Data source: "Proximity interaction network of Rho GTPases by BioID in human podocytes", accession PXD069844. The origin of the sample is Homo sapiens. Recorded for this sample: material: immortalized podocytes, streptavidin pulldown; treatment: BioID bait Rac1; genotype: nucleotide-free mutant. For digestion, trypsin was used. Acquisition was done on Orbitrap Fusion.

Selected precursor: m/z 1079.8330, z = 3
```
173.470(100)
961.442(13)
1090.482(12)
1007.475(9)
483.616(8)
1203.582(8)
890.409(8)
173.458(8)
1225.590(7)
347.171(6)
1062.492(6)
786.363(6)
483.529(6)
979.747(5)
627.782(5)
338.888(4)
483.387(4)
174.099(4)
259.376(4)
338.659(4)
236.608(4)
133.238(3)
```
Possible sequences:
#1 KSDLFQDDLYPDTAGPEAALEAEEWVS[Formyl]GR (confidence 0.40)
Assigned peaks: y3 347.171 | y14^2 786.363 | y7 890.409 | y8 961.442 | b9 1062.492 | y9 1090.482 | y10 1203.582 | b10 1225.590